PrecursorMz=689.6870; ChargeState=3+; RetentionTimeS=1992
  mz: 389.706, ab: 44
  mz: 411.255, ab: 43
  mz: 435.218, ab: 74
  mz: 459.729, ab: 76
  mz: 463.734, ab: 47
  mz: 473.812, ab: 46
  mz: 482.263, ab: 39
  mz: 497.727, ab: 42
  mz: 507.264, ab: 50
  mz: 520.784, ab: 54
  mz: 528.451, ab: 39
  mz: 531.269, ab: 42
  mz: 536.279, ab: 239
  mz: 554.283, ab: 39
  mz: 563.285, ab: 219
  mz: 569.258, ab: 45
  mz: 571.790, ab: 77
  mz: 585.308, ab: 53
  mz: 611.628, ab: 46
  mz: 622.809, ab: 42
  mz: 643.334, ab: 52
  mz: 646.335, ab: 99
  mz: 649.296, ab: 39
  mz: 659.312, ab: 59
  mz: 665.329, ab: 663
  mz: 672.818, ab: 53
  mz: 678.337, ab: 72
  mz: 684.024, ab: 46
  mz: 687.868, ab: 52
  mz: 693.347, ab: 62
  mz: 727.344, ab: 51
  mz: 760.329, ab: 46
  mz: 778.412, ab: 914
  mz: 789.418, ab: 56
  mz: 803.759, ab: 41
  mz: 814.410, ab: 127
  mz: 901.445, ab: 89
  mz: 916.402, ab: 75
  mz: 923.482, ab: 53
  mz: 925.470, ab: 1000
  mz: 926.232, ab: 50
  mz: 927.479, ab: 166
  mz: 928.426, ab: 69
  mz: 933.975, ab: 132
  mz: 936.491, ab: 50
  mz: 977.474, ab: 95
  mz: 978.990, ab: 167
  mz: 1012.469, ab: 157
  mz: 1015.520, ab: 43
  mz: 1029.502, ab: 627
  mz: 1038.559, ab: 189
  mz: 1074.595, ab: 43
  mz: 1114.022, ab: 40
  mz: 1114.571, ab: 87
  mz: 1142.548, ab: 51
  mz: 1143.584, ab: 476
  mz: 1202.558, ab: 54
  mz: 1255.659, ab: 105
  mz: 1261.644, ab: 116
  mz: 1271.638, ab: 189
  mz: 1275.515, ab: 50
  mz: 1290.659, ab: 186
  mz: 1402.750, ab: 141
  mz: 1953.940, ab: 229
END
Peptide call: LSQDKNQSQIFIETPYR
Conf.: 50%
Lower-ranked matches: LSQDKNQSQLFIETPYR, probability 50%
Fragment annotation, assuming the first: 389.706 is y6++, 536.279 is y4, 554.283 is b5-H2O, 563.285 is b10-NH3++, 571.790 is b10++, 665.329 is y5, 684.024 is precursor-NH3+++, 693.347 is b12-NH3++, 778.412 is y6, 814.410 is b7, 901.445 is b8, 925.470 is y7, 933.975 is y15++, 977.474 is y16++, 1012.469 is b9-NH3, 1029.502 is b9, 1038.559 is y8, 1271.638 is b11-H2O, 1402.750 is b12, 1953.940 is y16

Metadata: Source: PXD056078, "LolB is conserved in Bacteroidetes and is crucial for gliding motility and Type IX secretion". Species sampled: Flavobacterium johnsoniae. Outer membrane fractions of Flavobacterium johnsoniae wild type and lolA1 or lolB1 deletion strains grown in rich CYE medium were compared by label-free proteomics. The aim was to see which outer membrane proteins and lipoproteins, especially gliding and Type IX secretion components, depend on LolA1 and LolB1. Proteins were proteolysed with trypsin. The instrument in this experiment was timsTOF Pro.